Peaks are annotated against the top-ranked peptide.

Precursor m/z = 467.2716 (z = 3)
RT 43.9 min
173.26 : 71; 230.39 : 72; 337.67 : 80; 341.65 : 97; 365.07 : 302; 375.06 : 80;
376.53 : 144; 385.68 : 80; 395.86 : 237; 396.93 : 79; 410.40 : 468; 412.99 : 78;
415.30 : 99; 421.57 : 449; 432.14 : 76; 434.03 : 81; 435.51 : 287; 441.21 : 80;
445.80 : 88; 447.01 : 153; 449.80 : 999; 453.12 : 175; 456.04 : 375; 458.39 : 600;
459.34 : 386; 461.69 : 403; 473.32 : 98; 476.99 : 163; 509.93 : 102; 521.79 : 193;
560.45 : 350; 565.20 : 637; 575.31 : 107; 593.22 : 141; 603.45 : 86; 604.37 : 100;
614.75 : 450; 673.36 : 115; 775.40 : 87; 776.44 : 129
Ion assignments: 453.12: y6²⁺; 521.79: y7²⁺; 565.20: y8²⁺; 614.75: y9²⁺; 173.26: b2; 461.69: prec-H2O³⁺
Putative IDs:
1. TAVSHRPGAFK[+229.1629] | firm, 98%
Cleavages seen: 4 of 10 | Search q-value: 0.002 | Observed mass: 1398.793 Da

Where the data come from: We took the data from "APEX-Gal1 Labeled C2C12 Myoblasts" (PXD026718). The sample derives from Mus musculus. Sample conditions: strain: C2C12; material: myoblast cells; treatment: APEX-galectin-1 proximity labeling; extract: streptavidin enrichment of biotinylated proteins. The proteins were cleaved with trypsin. Spectra from Orbitrap Fusion, fragmentation method CID. Low-resolution MS/MS; allow 0.5 m/z on fragment masses.